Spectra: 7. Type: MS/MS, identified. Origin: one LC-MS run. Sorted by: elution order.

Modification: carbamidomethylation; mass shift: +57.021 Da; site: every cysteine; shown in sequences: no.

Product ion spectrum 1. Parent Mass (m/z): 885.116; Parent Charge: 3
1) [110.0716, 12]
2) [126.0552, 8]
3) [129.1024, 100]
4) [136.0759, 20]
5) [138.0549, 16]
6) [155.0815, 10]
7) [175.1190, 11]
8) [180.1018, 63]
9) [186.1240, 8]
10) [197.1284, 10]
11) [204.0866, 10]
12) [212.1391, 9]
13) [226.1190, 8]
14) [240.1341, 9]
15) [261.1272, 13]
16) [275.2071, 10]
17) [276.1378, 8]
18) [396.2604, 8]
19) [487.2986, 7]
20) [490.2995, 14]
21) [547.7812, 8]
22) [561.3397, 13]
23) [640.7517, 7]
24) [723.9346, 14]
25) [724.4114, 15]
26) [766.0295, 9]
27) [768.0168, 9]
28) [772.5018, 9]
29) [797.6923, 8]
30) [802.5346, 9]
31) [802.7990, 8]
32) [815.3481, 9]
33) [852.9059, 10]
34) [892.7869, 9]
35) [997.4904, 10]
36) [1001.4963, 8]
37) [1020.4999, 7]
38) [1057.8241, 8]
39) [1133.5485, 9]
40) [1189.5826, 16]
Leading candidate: IM(+15.99)KAQAYQTGKDISTNYYASQKK, highly likely
Chemical formula: C116H185N31O38S | Backbone bonds with an ion: 7 of 22 | Order not fixed by the main ion series: I1-M2, K3-I13, S14-T15, N16-Y17, S20-Q21
Annotated peaks:
1) [110.0716, 12] "none"
2) [126.0552, 8] "none"
3) [129.1024, 100] "y1-H2O"
4) [136.0759, 20] "immonium Y"
5) [138.0549, 16] "none"
6) [155.0815, 10] "none"
7) [175.1190, 11] "none"
8) [180.1018, 63] "none"
9) [186.1240, 8] "none"
10) [197.1284, 10] "b2-CH4SO"
11) [204.0866, 10] "none"
12) [212.1391, 9] "none"
13) [226.1190, 8] "none"
14) [240.1341, 9] "none"
15) [261.1272, 13] "b2"
16) [275.2071, 10] "y2"
17) [276.1378, 8] "none"
18) [396.2604, 8] "b4-CH4SO"
19) [487.2986, 7] "none"
20) [490.2995, 14] "y4"
21) [547.7812, 8] "none"
22) [561.3397, 13] "y5"
23) [640.7517, 7] "none"
24) [723.9346, 14] "none"
25) [724.4114, 15] "y6"
26) [766.0295, 9] "none"
27) [768.0168, 9] "none"
28) [772.5018, 9] "none"
29) [797.6923, 8] "none"
30) [802.5346, 9] "none"
31) [802.7990, 8] "none"
32) [815.3481, 9] "none"
33) [852.9059, 10] "none"
34) [892.7869, 9] "none"
35) [997.4904, 10] "none"
36) [1001.4963, 8] "y8"
37) [1020.4999, 7] "none"
38) [1057.8241, 8] "none"
39) [1133.5485, 9] "none"
40) [1189.5826, 16] "y10"

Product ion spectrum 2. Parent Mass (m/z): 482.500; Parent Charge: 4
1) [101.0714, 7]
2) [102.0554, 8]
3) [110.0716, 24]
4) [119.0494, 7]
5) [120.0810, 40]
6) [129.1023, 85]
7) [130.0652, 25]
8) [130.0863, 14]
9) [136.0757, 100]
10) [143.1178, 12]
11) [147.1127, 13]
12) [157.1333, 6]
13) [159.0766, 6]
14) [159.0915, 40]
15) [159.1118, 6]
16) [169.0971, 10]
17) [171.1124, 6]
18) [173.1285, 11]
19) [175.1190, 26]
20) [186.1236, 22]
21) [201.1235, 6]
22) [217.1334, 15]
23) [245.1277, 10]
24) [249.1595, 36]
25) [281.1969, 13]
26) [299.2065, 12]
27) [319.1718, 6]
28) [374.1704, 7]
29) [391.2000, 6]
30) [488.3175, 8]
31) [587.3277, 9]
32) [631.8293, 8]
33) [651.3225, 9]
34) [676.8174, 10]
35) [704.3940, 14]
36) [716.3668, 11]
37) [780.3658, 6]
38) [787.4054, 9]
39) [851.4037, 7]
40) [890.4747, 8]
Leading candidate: YIGKLPFEQAESNM(+15.99)KR, highly likely
Chemical formula: C85H135N23O26S | Backbone bonds with an ion: 5 of 15 | Order not fixed by the main ion series: Y1-L5, P6-Q9, S12-K15
Annotated peaks:
1) [101.0714, 7] "immonium Q"
2) [102.0554, 8] "immonium E"
3) [110.0716, 24] "none"
4) [119.0494, 7] "none"
5) [120.0810, 40] "immonium F"
6) [129.1023, 85] "none"
7) [130.0652, 25] "none"
8) [130.0863, 14] "none"
9) [136.0757, 100] "immonium Y"
10) [143.1178, 12] "none"
11) [147.1127, 13] "none"
12) [157.1333, 6] "none"
13) [159.0766, 6] "none"
14) [159.0915, 40] "none"
15) [159.1118, 6] "none"
16) [169.0971, 10] "none"
17) [171.1124, 6] "none"
18) [173.1285, 11] "none"
19) [175.1190, 26] "y1"
20) [186.1236, 22] "none"
21) [201.1235, 6] "none"
22) [217.1334, 15] "none"
23) [245.1277, 10] "none"
24) [249.1595, 36] "a2"
25) [281.1969, 13] "none"
26) [299.2065, 12] "internal IGK"
27) [319.1718, 6] "none"
28) [374.1704, 7] "internal PFE"
29) [391.2000, 6] "none"
30) [488.3175, 8] "none"
31) [587.3277, 9] "y5-CH4SO"
32) [631.8293, 8] "none"
33) [651.3225, 9] "y5"
34) [676.8174, 10] "y11 2+"
35) [704.3940, 14] "none"
36) [716.3668, 11] "y6-CH4SO"
37) [780.3658, 6] "y6"
38) [787.4054, 9] "y7-CH4SO"
39) [851.4037, 7] "y7"
40) [890.4747, 8] "none"

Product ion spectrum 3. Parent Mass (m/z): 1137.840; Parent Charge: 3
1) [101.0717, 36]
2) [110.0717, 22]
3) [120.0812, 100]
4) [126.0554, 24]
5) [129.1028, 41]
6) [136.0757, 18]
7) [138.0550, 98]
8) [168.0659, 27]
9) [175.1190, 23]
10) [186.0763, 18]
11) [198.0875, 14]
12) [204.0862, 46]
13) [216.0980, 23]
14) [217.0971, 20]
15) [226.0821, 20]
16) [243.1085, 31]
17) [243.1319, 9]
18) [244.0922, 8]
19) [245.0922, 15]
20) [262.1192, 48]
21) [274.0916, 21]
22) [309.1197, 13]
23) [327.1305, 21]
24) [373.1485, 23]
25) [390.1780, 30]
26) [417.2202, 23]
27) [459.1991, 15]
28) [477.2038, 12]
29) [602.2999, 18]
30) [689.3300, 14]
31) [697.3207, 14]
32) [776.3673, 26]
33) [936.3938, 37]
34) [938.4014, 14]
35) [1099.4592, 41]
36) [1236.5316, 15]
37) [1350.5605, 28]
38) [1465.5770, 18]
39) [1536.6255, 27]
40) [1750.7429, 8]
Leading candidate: FNQSQLEAEENEQITIADNHYCSSGQGQGR at M+1, highly likely
Chemical formula: C139H212N44O55S | Backbone bonds with an ion: 15 of 29 | Order not fixed by the main ion series: F1-N2, Q5-I14, T15-I16, G25-Q26, G27-G29
Annotated peaks:
1) [101.0717, 36] "immonium Q"
2) [110.0717, 22] "immonium H"
3) [120.0812, 100] "immonium F"
4) [126.0554, 24] "none"
5) [129.1028, 41] "none"
6) [136.0757, 18] "immonium Y"
7) [138.0550, 98] "none"
8) [168.0659, 27] "none"
9) [175.1190, 23] "y1"
10) [186.0763, 18] "none"
11) [198.0875, 14] "internal QS-H2O"
12) [204.0862, 46] "none"
13) [216.0980, 23] "internal QS"
14) [217.0971, 20] "none"
15) [226.0821, 20] "internal EN-H2O"
16) [243.1085, 31] "internal NQ"
17) [243.1319, 9] "internal LE"
18) [244.0922, 8] "internal EN"
19) [245.0922, 15] "b2-NH3"
20) [262.1192, 48] "b2"
21) [274.0916, 21] "none"
22) [309.1197, 13] "none"
23) [327.1305, 21] "none"
24) [373.1485, 23] "b3-NH3"
25) [390.1780, 30] "b3"
26) [417.2202, 23] "y4"
27) [459.1991, 15] "b4-H2O"
28) [477.2038, 12] "b4"
29) [602.2999, 18] "y6"
30) [689.3300, 14] "y7"
31) [697.3207, 14] "none"
32) [776.3673, 26] "y8"
33) [936.3938, 37] "y9"
34) [938.4014, 14] "none"
35) [1099.4592, 41] "y10"
36) [1236.5316, 15] "y11"
37) [1350.5605, 28] "y12"
38) [1465.5770, 18] "y13"
39) [1536.6255, 27] "y14"
40) [1750.7429, 8] "y16"

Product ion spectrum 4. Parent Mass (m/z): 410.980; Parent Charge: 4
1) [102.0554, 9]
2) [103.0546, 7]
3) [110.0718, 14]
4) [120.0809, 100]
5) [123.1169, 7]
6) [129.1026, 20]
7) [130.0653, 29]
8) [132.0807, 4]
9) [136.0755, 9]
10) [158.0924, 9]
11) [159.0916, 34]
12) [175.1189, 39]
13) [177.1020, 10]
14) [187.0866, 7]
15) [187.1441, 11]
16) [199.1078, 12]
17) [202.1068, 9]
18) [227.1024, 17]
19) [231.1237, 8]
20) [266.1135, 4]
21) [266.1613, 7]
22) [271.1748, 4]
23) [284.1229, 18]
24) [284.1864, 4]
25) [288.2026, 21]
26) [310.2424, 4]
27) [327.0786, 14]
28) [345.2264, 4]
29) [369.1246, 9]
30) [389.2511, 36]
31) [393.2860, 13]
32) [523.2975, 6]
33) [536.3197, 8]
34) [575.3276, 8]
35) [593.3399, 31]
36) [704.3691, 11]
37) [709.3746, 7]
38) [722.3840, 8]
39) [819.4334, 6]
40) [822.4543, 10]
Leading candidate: KHGSLWLPEGFTLR, almost certain
Chemical formula: C77H117N21O19 | Backbone bonds with an ion: 10 of 13 | Order not fixed by the main ion series: K1-H2, G3-L5
Annotated peaks:
1) [102.0554, 9] "immonium E"
2) [103.0546, 7] "none"
3) [110.0718, 14] "immonium H"
4) [120.0809, 100] "immonium F"
5) [123.1169, 7] "none"
6) [129.1026, 20] "none"
7) [130.0653, 29] "none"
8) [132.0807, 4] "none"
9) [136.0755, 9] "none"
10) [158.0924, 9] "y1-NH3"
11) [159.0916, 34] "immonium W"
12) [175.1189, 39] "y1"
13) [177.1020, 10] "none"
14) [187.0866, 7] "none"
15) [187.1441, 11] "none"
16) [199.1078, 12] "internal PE-CO"
17) [202.1068, 9] "none"
18) [227.1024, 17] "internal PE"
19) [231.1237, 8] "none"
20) [266.1135, 4] "internal PEG-H2O"
21) [266.1613, 7] "b2"
22) [271.1748, 4] "y2-NH3"
23) [284.1229, 18] "internal PEG"
24) [284.1864, 4] "none"
25) [288.2026, 21] "y2"
26) [310.2424, 4] "none"
27) [327.0786, 14] "none"
28) [345.2264, 4] "none"
29) [369.1246, 9] "none"
30) [389.2511, 36] "y3"
31) [393.2860, 13] "none"
32) [523.2975, 6] "b5"
33) [536.3197, 8] "y4"
34) [575.3276, 8] "y5-H2O"
35) [593.3399, 31] "y5"
36) [704.3691, 11] "y6-H2O"
37) [709.3746, 7] "b6"
38) [722.3840, 8] "y6"
39) [819.4334, 6] "y7"
40) [822.4543, 10] "b7"

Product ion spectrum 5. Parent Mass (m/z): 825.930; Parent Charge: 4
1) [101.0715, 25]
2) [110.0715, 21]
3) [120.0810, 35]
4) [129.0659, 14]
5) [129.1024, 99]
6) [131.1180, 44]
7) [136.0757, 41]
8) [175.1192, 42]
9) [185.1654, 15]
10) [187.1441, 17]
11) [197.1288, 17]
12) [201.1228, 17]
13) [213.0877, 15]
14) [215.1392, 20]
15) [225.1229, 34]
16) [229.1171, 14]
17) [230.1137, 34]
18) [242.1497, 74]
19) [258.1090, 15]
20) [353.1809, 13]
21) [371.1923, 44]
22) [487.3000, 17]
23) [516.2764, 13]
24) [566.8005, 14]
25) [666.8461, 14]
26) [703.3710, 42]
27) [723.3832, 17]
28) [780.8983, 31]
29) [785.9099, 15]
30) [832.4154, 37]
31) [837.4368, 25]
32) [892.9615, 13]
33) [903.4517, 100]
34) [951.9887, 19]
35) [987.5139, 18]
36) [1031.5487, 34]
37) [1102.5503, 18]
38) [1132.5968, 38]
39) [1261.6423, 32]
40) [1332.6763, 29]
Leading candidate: IQELQNEKETLATQLDLAETKAESEQLAR at M+1, highly likely
Chemical formula: C139H235N39O53 | Backbone bonds with an ion: 16 of 28 | Order not fixed by the main ion series: I1-Q2, L4-L11, T13-Q14, S24-E25, Q26-A28
Annotated peaks:
1) [101.0715, 25] "immonium Q"
2) [110.0715, 21] "none"
3) [120.0810, 35] "none"
4) [129.0659, 14] "none"
5) [129.1024, 99] "none"
6) [131.1180, 44] "none"
7) [136.0757, 41] "none"
8) [175.1192, 42] "y1"
9) [185.1654, 15] "none"
10) [187.1441, 17] "internal TL-CO"
11) [197.1288, 17] "internal TL-H2O"
12) [201.1228, 17] "internal LD-CO"
13) [213.0877, 15] "none"
14) [215.1392, 20] "internal TL"
15) [225.1229, 34] "b2-NH3"
16) [229.1171, 14] "internal LD"
17) [230.1137, 34] "internal TQ"
18) [242.1497, 74] "b2"
19) [258.1090, 15] "internal QE"
20) [353.1809, 13] "b3-H2O"
21) [371.1923, 44] "b3"
22) [487.3000, 17] "y4"
23) [516.2764, 13] "y9 2+"
24) [566.8005, 14] "y10 2+"
25) [666.8461, 14] "y12 2+"
26) [703.3710, 42] "y6"
27) [723.3832, 17] "y13 2+"
28) [780.8983, 31] "y14 2+"
29) [785.9099, 15] "none"
30) [832.4154, 37] "y7"
31) [837.4368, 25] "y15 2+"
32) [892.9615, 13] "y16-NH3 2+"
33) [903.4517, 100] "y8"
34) [951.9887, 19] "y17 2+"
35) [987.5139, 18] "y18 2+"
36) [1031.5487, 34] "y9"
37) [1102.5503, 18] "none"
38) [1132.5968, 38] "y10"
39) [1261.6423, 32] "y11"
40) [1332.6763, 29] "y12"

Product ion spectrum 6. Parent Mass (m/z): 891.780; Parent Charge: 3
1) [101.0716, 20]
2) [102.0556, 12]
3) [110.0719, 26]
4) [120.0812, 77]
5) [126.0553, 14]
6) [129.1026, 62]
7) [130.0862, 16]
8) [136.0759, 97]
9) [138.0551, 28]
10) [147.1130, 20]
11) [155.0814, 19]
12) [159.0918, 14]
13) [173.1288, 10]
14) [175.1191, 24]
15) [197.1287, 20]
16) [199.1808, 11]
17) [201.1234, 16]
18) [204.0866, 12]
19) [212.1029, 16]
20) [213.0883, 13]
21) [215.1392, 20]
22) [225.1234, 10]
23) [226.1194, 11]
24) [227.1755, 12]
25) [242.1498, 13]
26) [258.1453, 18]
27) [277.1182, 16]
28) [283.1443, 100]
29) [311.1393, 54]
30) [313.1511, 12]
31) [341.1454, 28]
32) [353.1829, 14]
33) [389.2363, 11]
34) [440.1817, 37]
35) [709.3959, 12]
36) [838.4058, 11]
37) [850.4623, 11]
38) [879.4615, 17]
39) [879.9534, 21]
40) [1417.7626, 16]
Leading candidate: YFEIQFSPGGEPDGGKISNFLLEK at M+1, highly likely
Chemical formula: C124H182N28O38 | Backbone bonds with an ion: 7 of 23 | Order not fixed by the main ion series: Y1-F2, I4-S7, P8-E11, P12-I17, S18-L21, L22-E23
Annotated peaks:
1) [101.0716, 20] "immonium Q"
2) [102.0556, 12] "immonium E"
3) [110.0719, 26] "none"
4) [120.0812, 77] "immonium F"
5) [126.0553, 14] "none"
6) [129.1026, 62] "y1-H2O"
7) [130.0862, 16] "y1-NH3"
8) [136.0759, 97] "immonium Y"
9) [138.0551, 28] "none"
10) [147.1130, 20] "y1"
11) [155.0814, 19] "internal PG"
12) [159.0918, 14] "none"
13) [173.1288, 10] "internal IS-CO"
14) [175.1191, 24] "none"
15) [197.1287, 20] "none"
16) [199.1808, 11] "internal LL-CO"
17) [201.1234, 16] "internal IS"
18) [204.0866, 12] "none"
19) [212.1029, 16] "internal PGG"
20) [213.0883, 13] "internal PD"
21) [215.1392, 20] "none"
22) [225.1234, 10] "none"
23) [226.1194, 11] "none"
24) [227.1755, 12] "internal LL"
25) [242.1498, 13] "internal IQ"
26) [258.1453, 18] "y2-H2O"
27) [277.1182, 16] "internal FE"
28) [283.1443, 100] "a2"
29) [311.1393, 54] "b2"
30) [313.1511, 12] "none"
31) [341.1454, 28] "internal PGGE"
32) [353.1829, 14] "none"
33) [389.2363, 11] "y3"
34) [440.1817, 37] "b3"
35) [709.3959, 12] "y13 2+"
36) [838.4058, 11] "none"
37) [850.4623, 11] "y7"
38) [879.4615, 17] "y17 2+"
39) [879.9534, 21] "none"
40) [1417.7626, 16] "y13"

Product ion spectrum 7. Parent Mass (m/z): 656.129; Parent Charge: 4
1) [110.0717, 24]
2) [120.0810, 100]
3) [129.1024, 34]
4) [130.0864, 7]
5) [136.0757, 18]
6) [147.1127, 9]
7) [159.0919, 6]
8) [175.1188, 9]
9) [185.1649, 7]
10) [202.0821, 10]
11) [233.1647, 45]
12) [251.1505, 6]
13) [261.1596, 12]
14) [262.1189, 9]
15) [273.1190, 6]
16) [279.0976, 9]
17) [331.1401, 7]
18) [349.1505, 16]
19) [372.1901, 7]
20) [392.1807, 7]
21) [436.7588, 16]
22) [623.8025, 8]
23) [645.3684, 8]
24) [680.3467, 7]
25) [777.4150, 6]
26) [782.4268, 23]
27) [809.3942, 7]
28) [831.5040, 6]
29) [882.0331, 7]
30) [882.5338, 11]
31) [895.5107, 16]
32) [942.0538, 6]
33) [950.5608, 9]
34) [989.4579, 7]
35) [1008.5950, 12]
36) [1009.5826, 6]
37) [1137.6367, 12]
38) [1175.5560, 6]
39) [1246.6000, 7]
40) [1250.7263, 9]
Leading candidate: IFNSFLHTALKVLEILHRVNEK, almost certain
Chemical formula: C122H197N33O31 | Backbone bonds with an ion: 11 of 21 | Order not fixed by the main ion series: I1-F2, N3-L6, A9-V12, R18-E21
Annotated peaks:
1) [110.0717, 24] "immonium H"
2) [120.0810, 100] "immonium F"
3) [129.1024, 34] "y1-H2O"
4) [130.0864, 7] "y1-NH3"
5) [136.0757, 18] "none"
6) [147.1127, 9] "y1"
7) [159.0919, 6] "none"
8) [175.1188, 9] "none"
9) [185.1649, 7] "none"
10) [202.0821, 10] "internal NS"
11) [233.1647, 45] "a2"
12) [251.1505, 6] "internal LH"
13) [261.1596, 12] "b2"
14) [262.1189, 9] "internal FN"
15) [273.1190, 6] "none"
16) [279.0976, 9] "none"
17) [331.1401, 7] "internal FNS-H2O"
18) [349.1505, 16] "internal FNS"
19) [372.1901, 7] "y3-H2O"
20) [392.1807, 7] "none"
21) [436.7588, 16] "none"
22) [623.8025, 8] "none"
23) [645.3684, 8] "y5"
24) [680.3467, 7] "none"
25) [777.4150, 6] "none"
26) [782.4268, 23] "y6"
27) [809.3942, 7] "none"
28) [831.5040, 6] "y14 2+"
29) [882.0331, 7] "y15 2+"
30) [882.5338, 11] "y15 2+ iso1"
31) [895.5107, 16] "y7"
32) [942.0538, 6] "y16-NH3 2+"
33) [950.5608, 9] "y16 2+"
34) [989.4579, 7] "none"
35) [1008.5950, 12] "y8"
36) [1009.5826, 6] "none"
37) [1137.6367, 12] "y9"
38) [1175.5560, 6] "none"
39) [1246.6000, 7] "none"
40) [1250.7263, 9] "y10"
Probable second peptide in the scan: YDLLVSNAIQFLASVCERPHYK [z=4] - b2 279.0976, b3 392.1807, y7 989.4579, y9 1175.5560, y10 1246.6000

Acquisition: Material from Homo sapiens was analysed. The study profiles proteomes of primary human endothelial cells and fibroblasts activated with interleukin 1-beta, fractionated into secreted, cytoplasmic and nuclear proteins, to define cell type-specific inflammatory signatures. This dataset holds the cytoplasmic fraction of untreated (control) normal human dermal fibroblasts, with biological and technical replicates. Recorded for this sample: material: primary fibroblasts; treatment: untreated control; extract: cytoplasmic fraction; method: LC-MS/MS data-dependent, Q Exactive, label-free. The peptides come from proteins digested with trypsin. Fragmented using HCD.